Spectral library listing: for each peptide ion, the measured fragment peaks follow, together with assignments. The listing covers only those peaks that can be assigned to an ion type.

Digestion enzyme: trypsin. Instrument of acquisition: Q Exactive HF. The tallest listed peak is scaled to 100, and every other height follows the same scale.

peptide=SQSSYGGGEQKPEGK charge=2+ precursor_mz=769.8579
129.102(63%) = y1-18
130.086(15%) = y1-17
136.076(46%) = Y immonium
147.113(21%) = y1
187.071(9%) = GE internal
198.087(10%) = b2-18
199.071(23%) = b2-17
199.106(10%) = PE-28 internal
204.135(38%) = y2
216.098(100%) = b2
226.156(10%) = KP internal
227.103(15%) = PE internal
240.099(8%) = EQ-18 internal
244.093(8%) = GGE internal
257.160(15%) = QK internal
258.109(11%) = EQ internal
285.121(24%) = b3-18
303.130(17%) = b3
315.165(14%) = y3-18
333.176(11%) = y3
372.153(16%) = b4-18
430.230(89%) = y4
558.322(21%) = y5
592.240(9%) = b6-18
669.348(11%) = y6-17
872.433(10%) = y8
929.467(16%) = y9
986.483(48%) = y10
1149.550(25%) = y11
1323.613(18%) = y13
Match confidence: almost certain, 99%

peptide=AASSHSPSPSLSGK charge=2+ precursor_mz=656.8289
129.102(100%) = y1-18
130.087(15%) = y1-17
147.112(22%) = y1
204.134(27%) = y2
291.166(22%) = y3
541.234(24%) = b6
588.332(29%) = y6
675.361(10%) = y7
772.417(25%) = y8
859.441(21%) = y9
Match confidence: almost certain, 99%

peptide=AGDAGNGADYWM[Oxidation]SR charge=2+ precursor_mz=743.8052
129.065(31%) = b2
136.075(47%) = Y immonium
159.091(20%) = W immonium
175.119(68%) = y1
216.097(19%) = a3
226.080(13%) = b3-18
244.092(100%) = b3
262.150(21%) = y2
354.141(21%) = b5-18
409.187(17%) = y3
469.166(16%) = b6-17
595.268(31%) = y4
694.327(62%) = y5-64
758.329(24%) = y5
873.350(17%) = y6
880.387(22%) = y7-64
937.414(54%) = y8-64
Match confidence: almost certain, 99%

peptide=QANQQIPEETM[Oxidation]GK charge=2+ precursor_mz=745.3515
129.102(24%) = y1-18
172.109(16%) = a2
182.093(22%) = b2-18
183.077(28%) = b2-17
186.125(12%) = y2-18
200.104(16%) = b2
227.105(13%) = PE internal
243.109(25%) = NQ internal
296.135(12%) = b3-18
297.120(36%) = b3-17
314.146(30%) = b3
351.170(23%) = y3
356.146(17%) = PEE internal
371.169(17%) = NQQ internal
425.175(39%) = b4-17
442.206(19%) = b4
452.218(24%) = y4
552.252(24%) = b5-18
553.236(26%) = b5-17
665.340(19%) = b6-18
743.358(100%) = y7-64
807.354(88%) = y7
856.444(18%) = y8-64
Match confidence: almost certain, 99%